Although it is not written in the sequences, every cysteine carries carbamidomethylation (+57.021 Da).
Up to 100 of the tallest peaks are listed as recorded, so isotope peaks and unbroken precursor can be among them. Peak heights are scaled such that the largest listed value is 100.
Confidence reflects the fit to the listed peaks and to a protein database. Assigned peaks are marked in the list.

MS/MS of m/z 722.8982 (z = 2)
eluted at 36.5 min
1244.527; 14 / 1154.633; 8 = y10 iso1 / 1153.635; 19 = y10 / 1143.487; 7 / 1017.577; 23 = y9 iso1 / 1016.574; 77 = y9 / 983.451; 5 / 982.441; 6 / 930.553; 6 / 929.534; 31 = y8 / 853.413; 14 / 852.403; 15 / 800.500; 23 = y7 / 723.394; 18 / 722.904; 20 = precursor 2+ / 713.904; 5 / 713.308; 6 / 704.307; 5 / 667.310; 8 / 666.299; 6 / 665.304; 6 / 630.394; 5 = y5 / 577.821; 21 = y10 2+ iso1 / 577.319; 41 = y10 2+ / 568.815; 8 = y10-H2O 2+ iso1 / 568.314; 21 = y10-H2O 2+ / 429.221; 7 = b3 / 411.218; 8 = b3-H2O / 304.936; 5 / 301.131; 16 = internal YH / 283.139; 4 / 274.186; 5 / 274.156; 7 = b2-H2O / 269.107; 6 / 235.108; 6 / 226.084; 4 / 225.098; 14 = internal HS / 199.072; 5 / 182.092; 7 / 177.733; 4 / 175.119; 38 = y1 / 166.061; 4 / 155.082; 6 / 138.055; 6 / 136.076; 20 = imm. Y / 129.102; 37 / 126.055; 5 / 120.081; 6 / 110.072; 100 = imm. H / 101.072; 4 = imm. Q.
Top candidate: KYHSEGIQLTIR
Est. probability: 99%
Modifications: none
Chemical formula: C64H105N19O19
Intensity explained: 68%
Cleavages seen: 6 of 11
Neutral mass: 1443.782 Da
Residues the ladder does not order: K1-Y2, G6-I7, Q8-I11

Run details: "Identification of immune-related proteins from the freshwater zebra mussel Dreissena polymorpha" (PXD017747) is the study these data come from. The biological source of the sample is Dreissena polymorpha. Digestion: trypsin. Instrument: Q Exactive HF.